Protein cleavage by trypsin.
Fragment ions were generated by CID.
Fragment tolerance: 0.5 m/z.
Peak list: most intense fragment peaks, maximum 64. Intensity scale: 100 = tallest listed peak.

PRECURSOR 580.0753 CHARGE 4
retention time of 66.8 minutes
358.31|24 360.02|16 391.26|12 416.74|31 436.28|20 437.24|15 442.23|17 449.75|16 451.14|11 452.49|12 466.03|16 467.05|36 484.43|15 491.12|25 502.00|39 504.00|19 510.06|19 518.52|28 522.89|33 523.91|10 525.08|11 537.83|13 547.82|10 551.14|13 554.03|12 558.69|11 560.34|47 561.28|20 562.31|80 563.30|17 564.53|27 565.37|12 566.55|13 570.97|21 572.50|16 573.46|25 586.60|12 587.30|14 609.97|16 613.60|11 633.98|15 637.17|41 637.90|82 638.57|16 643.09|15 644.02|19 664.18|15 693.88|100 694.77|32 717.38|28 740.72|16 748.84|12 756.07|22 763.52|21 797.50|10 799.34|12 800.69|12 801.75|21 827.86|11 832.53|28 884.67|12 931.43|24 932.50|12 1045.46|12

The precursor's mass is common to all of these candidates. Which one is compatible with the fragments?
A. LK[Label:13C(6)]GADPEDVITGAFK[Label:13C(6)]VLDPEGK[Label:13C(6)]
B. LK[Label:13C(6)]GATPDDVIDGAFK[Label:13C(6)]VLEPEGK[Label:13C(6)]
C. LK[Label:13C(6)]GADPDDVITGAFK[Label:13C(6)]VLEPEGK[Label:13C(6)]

Chosen: A (LK[Label:13C(6)]GADPEDVITGAFK[Label:13C(6)]VLDPEGK[Label:13C(6)]). Ion types: b and y; matched: 22 for A, 4 for B and 6 for C.

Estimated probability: 0.99
Assignments:
436.28,y4
551.14,y5
664.18,y6
763.52,y7
693.88,y13^2+
717.38,b7
832.53,b8
416.74,b8^2+
931.43,b9
573.46,b11^2+
358.31,b4-H2O
522.89,b10^2+ or y9^2+
637.17,b13^2+ or y12^2+
932.50,b9 13C